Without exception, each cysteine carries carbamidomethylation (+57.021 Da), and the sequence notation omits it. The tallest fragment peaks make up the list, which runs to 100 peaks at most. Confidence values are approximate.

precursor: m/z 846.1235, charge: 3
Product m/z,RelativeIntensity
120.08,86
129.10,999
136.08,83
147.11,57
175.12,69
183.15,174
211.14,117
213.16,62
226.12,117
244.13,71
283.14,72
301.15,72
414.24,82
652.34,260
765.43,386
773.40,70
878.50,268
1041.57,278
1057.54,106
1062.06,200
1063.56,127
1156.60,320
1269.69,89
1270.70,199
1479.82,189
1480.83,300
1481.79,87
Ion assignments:
y1 +R: 175.12
y5: 652.34
y6 +L: 765.43
y7 +L: 878.50
y8 +Y: 1041.57
y9 +D: 1156.60
y10 +L: 1269.69
y12 +PL: 1479.82
y18(2+): 1062.06
b4: 414.24
b10: 1057.54
int(PL-CO): 183.15
int(PL): 211.14
int(DK): 244.13
int(GDK): 301.15
immonium Y: 136.08
y12 iso1: 1480.83
Proposed sequence: LGDKPETGMKPLLDYLLSLNYR (confidence 90%)
Molecular formula: C115H186N28O34S
Calculated monoisotopic mass: 2535.3407 Da
Precursor mass error: +3.1 ppm
Intensity explained: 62%
Bond coverage: 9 of 21

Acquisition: Digestion protease: trypsin. The instrument in this experiment was Q Exactive.